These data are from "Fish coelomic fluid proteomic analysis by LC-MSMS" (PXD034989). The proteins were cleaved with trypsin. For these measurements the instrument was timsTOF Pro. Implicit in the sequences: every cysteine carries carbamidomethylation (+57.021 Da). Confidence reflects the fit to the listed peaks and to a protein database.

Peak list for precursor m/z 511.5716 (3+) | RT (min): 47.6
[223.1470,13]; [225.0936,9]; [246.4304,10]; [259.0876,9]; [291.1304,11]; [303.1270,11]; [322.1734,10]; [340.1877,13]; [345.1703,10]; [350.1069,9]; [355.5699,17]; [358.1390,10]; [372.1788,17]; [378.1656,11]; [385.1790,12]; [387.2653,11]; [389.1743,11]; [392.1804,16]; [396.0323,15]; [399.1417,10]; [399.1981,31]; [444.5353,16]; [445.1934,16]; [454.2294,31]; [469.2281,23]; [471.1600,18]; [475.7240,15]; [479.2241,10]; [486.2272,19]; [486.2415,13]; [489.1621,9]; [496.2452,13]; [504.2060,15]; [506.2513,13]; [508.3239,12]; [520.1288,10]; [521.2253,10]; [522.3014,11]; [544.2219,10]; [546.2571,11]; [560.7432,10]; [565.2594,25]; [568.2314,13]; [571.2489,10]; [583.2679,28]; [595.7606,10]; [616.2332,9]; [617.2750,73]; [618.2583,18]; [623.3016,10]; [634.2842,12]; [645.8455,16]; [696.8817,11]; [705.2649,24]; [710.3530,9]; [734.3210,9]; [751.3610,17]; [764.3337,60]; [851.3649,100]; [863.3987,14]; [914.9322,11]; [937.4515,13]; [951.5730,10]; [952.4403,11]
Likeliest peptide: NPIEEVSFMSHDK
Estimated probability: 99%
Not ruled out: n/a
Modified residues: none
Explained intensity: 46%
Bond coverage: 7 of 12
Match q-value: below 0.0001
Measured neutral mass: 1531.693 Da
Fragment assignments: int(PIE-H2O) at 322.17 | int(PIE) at 340.19 | y3 at 399.20 | int(EEVS) at 445.19 | b4 at 454.23 | int(PIEE) at 469.23 | int(MSHD) at 471.16 | y8^2 at 475.72 | y4 at 486.23 | b5-H2O at 565.26 | b5 at 583.27 | y10-H2O^2 at 595.76 | y5 at 617.28 | b7-H2O at 751.36 | y6 at 764.33 | y7 at 851.36